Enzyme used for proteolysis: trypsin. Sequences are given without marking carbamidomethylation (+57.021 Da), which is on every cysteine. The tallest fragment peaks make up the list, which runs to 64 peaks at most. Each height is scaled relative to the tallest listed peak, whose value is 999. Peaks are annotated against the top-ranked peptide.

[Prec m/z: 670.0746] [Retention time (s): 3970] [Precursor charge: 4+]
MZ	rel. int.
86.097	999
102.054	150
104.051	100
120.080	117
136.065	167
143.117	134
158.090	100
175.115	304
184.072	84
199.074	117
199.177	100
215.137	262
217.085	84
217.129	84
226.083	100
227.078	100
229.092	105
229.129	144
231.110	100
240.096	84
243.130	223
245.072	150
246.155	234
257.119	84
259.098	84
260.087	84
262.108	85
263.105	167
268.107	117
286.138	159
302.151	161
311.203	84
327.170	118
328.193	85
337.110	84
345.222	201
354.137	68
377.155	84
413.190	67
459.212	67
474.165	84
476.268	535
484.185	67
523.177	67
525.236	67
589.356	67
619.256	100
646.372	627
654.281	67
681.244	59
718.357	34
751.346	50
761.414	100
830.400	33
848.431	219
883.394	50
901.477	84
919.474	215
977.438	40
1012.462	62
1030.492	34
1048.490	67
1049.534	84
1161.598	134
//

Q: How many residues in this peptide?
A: Number of residues: 24.

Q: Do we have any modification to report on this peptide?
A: None.

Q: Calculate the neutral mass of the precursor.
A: 2676.269 Da [(m/z − 1.00728) × 4].

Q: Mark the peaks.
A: 175.115 [y1 +R]; 246.155 [y2 +A]; 345.222 [y3 +V]; 476.268 [y4 +M]; 589.356 [y5 +I]; 646.372 [y6 +G]; 761.414 [y7 +D]; 848.431 [y8 +S]; 919.474 [y9 +A]; 1048.490 [y10 +E]; 1161.598 [y11 +L]; 243.130 [b2 +IE]; 1012.462 [b9]; 158.090 [y1-NH3]; 229.129 [y2-NH3]; 328.193 [y3-NH3]; 830.400 [y8-H2O]; 901.477 [y9-H2O]; 1030.492 [y10-H2O]; 751.346 [y14-NH3^2+]; 654.281 [b6-NH3]; 215.137 [a2]; 229.092 [NN internal]; 260.087 [SDG internal]; 263.105 [FD internal]; 286.138 [DGI internal]; 302.151 [GIM internal]; 86.097 [L/I immonium]; 102.054 [E immonium]; 104.051 [M immonium]; 120.080 [F immonium]

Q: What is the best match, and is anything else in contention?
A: IENQEGLNNFDEILEASDGIMVAR (99%)

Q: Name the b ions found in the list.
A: b2 and b9.